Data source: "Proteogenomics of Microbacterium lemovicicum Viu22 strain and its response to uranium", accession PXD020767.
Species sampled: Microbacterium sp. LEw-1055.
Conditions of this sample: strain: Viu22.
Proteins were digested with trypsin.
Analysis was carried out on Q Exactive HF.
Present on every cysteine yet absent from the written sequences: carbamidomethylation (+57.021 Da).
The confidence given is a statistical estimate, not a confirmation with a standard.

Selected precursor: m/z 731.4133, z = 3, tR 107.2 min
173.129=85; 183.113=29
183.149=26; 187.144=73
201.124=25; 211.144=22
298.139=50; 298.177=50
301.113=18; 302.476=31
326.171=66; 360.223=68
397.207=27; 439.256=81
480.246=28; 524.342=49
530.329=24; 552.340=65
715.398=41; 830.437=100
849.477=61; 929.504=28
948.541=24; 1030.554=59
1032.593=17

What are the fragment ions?
360.223 y3 +NVK | 530.329 y5 +AV | 830.437 y8 +DGQ | 929.504 y9 +V | 1030.554 y10 +T | 211.144 b2 +LP | 439.256 b4 +ID | 552.340 b5 +I | 849.477 b8 +PAE | 948.541 b9 +V | 183.149 a2 | 524.342 a5 | 173.129 int. VT-CO | 183.113 int. VT-H2O | 201.124 int. VT | 298.139 int. PAE | 301.113 int. DGQ | 326.171 int. PID | 397.207 int. DIPA

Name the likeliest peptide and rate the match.
1) LPIDIPAEVTITVDGQAVNVK (99%)

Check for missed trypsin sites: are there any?
The peptide contains none.

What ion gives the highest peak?
Assignment for m/z 830.437: y8, i.e. the last 8 residues (DGQAVNVK), charge 1+.

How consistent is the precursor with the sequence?
The mass error is +3.7 ppm, as the calculated m/z is 731.4106.